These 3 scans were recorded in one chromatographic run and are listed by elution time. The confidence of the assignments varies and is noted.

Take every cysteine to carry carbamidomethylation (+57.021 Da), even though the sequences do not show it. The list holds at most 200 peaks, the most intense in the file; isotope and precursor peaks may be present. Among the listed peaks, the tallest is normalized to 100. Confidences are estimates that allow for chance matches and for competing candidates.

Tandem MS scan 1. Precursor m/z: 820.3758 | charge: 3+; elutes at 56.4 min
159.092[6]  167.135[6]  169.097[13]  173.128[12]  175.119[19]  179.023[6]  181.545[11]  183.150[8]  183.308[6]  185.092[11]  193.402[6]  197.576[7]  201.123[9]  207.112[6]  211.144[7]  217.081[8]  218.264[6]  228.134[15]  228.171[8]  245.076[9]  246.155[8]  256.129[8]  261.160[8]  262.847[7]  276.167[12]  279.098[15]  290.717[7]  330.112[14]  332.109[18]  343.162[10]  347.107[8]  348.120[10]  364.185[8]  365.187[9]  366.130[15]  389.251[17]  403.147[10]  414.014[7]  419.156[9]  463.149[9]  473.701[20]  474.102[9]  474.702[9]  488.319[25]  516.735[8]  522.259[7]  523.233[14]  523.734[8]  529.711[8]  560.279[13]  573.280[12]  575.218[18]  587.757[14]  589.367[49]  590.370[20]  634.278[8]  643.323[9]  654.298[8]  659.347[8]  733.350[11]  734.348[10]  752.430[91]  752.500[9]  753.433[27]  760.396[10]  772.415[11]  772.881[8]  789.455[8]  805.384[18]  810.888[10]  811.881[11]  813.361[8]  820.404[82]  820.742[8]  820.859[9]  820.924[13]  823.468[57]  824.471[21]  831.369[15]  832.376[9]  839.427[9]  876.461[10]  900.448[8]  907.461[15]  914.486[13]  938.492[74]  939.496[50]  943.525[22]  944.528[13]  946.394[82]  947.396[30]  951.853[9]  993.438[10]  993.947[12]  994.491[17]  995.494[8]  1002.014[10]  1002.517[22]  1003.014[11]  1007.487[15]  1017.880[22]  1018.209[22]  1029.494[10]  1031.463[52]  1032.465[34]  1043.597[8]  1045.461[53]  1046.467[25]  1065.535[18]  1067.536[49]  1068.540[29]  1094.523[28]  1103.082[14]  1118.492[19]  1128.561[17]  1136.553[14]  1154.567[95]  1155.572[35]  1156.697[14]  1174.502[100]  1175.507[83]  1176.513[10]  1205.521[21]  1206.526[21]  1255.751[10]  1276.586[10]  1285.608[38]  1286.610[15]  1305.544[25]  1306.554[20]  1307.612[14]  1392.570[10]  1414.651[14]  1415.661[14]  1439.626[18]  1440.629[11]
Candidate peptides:
1. IR[Methyl]CEEEDVEMSEDAYTVLTR (0.55)
2. IRCE[Methyl]EEDVEMSEDAYTVLTR (0.25)
Positional isomers that this scan does not fully resolve.
Organism: Homo sapiens
Fragment matches (first sequence): 175.119 (y1) | 276.167 (y2) | 389.251 (y3) | 488.319 (y4) | 589.367 (y5) | 752.430 (y6) | 823.468 (y7) | 938.492 (y8) | 1067.536 (y9) | 1154.567 (y10) | 1285.608 (y11) | 1414.651 (y12) | 573.280 (b4) | 831.369 (b6) | 946.394 (b7) | 473.701 (b7²⁺) | 1045.461 (b8) | 523.233 (b8²⁺) | 1174.502 (b9) | 587.757 (b9²⁺) | 1305.544 (b10) | 1392.570 (b11) | 1136.553 (y10-H2O) | 813.361 (b6-H2O) | 173.128 (int. TV-CO) | 201.123 (int. TV) | 217.081 (int. SE) | 245.076 (int. ED) | 330.112 (int. EMS-H2O) | 332.109 (int. SED) | 348.120 (int. EMS) | 364.185 (int. YTV) | 403.147 (int. SEDA) | 463.149 (int. MSED) | 523.734 (b8²⁺ isotope) | 590.370 (y5 isotope) | 753.433 (y6 isotope) | 824.471 (y7 isotope) | 832.376 (b6 isotope) | 939.496 (y8 isotope) | 947.396 (b7 isotope) | 1046.467 (b8 isotope) | 1068.540 (y9 isotope) | 1155.572 (y10 isotope) | 1175.507 (b9 isotope) | 1176.513 (b9 2nd isotope) | 1286.610 (y11 isotope) | 1306.554 (b10 isotope) | 1415.661 (y12 isotope)

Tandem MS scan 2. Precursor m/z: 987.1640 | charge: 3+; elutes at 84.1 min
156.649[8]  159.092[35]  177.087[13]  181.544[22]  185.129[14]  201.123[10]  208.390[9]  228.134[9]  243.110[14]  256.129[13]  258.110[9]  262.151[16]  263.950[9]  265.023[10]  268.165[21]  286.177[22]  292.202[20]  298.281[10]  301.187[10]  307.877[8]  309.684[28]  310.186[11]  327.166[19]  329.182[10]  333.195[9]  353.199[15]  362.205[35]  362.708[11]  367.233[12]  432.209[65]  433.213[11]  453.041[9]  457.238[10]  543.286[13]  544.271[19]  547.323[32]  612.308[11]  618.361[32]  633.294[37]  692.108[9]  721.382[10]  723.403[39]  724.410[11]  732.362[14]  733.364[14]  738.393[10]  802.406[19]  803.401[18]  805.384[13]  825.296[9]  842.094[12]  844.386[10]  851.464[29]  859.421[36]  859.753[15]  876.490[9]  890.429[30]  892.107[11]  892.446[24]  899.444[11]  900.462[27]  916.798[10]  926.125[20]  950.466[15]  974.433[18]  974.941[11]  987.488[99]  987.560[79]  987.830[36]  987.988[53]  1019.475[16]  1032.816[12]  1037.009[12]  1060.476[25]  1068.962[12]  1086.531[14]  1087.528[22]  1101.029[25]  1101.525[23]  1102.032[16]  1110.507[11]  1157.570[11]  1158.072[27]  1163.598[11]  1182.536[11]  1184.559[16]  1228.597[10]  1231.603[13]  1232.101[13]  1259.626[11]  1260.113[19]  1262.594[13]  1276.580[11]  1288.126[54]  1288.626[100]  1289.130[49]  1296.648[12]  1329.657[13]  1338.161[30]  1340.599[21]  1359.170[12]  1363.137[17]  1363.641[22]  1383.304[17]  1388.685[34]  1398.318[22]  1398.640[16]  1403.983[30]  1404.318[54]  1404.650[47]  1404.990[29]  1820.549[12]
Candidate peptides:
1. ALTVGGFIEEEKEDLLQHFSTANQ[Deamidated]GPK (0.15)
2. ALTVGGFIEEEKEDLLQHFSTAN[Deamidated]QGPK (0.15)
3. ALTVGGFIEEEKEDLLQ[Deamidated]HFSTANQGPK (0.05)
Positional isomers that this scan does not fully resolve.
Fragment matches (first sequence): 301.187 (y3) | 544.271 (y5) | 950.466 (y9) | 1087.528 (y10) | 721.382 (y13²⁺) | 1101.029 (y19²⁺) | 1157.570 (y20²⁺) | 1259.626 (y22²⁺) | 1288.126 (y23²⁺) | 892.107 (y24³⁺) | 185.129 (b2) | 286.177 (b3) | 268.165 (b3-H2O) | 367.233 (b4-H2O) | 892.446 (y24³⁺ isotope) | 1101.525 (y19²⁺ isotope) | 1102.032 (y19²⁺ 2nd isotope) | 1158.072 (y20²⁺ isotope) | 1288.626 (y23²⁺ isotope) | 1289.130 (y23²⁺ 2nd isotope)

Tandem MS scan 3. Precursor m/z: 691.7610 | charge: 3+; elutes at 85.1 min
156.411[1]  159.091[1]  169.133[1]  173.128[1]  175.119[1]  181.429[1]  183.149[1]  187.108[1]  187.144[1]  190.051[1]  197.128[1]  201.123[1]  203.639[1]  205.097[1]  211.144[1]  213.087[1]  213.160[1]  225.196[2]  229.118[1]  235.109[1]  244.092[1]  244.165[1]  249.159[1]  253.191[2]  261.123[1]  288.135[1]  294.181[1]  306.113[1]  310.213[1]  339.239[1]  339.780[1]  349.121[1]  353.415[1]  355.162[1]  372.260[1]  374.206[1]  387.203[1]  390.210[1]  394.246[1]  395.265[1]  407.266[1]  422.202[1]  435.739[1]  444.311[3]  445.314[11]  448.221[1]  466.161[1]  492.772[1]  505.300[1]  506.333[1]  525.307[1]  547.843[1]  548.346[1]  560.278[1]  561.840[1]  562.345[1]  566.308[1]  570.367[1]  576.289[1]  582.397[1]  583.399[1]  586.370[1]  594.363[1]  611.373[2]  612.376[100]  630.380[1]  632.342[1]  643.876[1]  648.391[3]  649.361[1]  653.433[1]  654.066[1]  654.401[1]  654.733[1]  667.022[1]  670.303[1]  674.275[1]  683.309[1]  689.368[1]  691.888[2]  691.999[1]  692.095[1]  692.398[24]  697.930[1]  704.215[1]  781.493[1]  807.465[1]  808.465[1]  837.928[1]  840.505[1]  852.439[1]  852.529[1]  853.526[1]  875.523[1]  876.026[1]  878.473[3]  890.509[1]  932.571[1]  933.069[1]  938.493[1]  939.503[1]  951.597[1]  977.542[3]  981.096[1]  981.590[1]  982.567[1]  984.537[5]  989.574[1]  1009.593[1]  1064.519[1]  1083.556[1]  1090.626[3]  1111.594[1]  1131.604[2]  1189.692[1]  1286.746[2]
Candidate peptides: no peptide assigned

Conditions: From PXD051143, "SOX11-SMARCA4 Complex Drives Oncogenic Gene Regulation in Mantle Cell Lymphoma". This one is from Homo sapiens. Sample details: strain: JVM2; material: nuclear protein extract; genotype: BioID2 only (control); treatment: doxycycline 0.1 ug/mL and biotin 50 uM; time: 24 h; extract: streptavidin pull-down of biotinylated proteins. Enzyme: trypsin. The peptide ions were fragmented by HCD; the mass spectrometer was Orbitrap Fusion Lumos.